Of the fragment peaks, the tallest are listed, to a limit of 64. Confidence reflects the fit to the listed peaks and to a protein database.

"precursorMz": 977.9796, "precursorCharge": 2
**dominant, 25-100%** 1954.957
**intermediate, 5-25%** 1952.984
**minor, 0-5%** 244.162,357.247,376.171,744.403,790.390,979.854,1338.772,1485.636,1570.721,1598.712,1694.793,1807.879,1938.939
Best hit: FLDGNELTLADC[Carbamidomethyl]NLLPK with a sodium ion in place of a proton (+21.982 Da) (unlocalised) [0.40]
Fragment ions: 244.16 y2, 357.25 y3, 744.40 y6, 790.39 y14 2+, 1485.64 b13, 1598.71 b14, 1694.79 y15, 1807.88 y16, 1954.96 precursor

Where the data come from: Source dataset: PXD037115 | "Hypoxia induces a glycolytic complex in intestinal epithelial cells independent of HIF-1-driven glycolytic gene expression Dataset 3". The material is from Homo sapiens. Sample details: strain: Caco-2; material: cells. The digestion used trypsin. Spectra were acquired on Q Exactive. Fragment peaks have been charge-reduced to 1+ wherever their charge could be determined.